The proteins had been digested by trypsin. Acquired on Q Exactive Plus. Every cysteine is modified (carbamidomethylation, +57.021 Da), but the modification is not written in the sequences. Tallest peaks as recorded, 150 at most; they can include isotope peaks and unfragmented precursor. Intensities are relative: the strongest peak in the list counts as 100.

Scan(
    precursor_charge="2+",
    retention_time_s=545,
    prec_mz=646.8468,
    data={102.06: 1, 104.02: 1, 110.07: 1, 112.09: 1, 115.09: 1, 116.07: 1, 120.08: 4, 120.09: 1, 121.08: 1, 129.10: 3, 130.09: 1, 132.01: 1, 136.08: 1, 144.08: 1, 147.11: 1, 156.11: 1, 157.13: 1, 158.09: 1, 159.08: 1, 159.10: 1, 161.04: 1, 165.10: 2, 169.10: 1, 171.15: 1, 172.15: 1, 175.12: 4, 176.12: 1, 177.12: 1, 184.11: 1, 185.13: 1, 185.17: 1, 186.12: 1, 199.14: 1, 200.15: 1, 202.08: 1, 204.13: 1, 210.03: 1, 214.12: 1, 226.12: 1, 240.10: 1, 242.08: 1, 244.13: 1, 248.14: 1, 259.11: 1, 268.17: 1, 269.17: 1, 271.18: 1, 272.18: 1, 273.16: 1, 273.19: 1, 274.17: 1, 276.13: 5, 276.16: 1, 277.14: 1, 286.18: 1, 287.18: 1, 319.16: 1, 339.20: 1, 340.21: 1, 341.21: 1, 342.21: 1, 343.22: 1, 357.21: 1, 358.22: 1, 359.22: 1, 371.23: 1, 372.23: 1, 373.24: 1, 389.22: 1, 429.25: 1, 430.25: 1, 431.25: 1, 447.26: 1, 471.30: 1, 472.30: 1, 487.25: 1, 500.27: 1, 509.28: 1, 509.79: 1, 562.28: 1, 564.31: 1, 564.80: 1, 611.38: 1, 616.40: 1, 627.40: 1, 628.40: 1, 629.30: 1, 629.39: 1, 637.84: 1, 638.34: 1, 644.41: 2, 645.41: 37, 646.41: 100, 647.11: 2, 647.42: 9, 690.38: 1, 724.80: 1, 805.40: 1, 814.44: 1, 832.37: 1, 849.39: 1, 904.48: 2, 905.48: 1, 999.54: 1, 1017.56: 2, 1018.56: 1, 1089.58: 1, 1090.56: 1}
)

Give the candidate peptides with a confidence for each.
FQIVDKDKDGK, probability 99%

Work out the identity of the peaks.
120.08 = F immonium | 121.08 = F immonium isotope | 129.10 = y1-H2O+ | 130.09 = y1-NH3+ | 147.11 = y1+ | 186.12 = y2-H2O+ | 204.13 = y2+ | 244.13 = int. DK | 248.14 = a2+ | 259.11 = b2-NH3+ | 276.13 = b2+ | 277.14 = b2+ isotope | 319.16 = y3+ | 389.22 = b3+ | 429.25 = y4-H2O+ | 447.26 = y4+ | 487.25 = int. DKDK | 500.27 = y9-H2O++ | 509.28 = y9++ | 509.79 = y9++ isotope | 562.28 = y5+ | 564.31 = y10-H2O++ | 564.80 = y10-NH3++ | 637.84 = precursor-H2O++ | 638.34 = precursor-H2O++ isotope | 690.38 = y6+ | 805.40 = y7+ | 904.48 = y8+ | 905.48 = y8+ isotope | 1017.56 = y9+

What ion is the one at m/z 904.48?
mz=904.48; ion=y8+; description=the last 8 residues (VDKDKDGK), charge 1+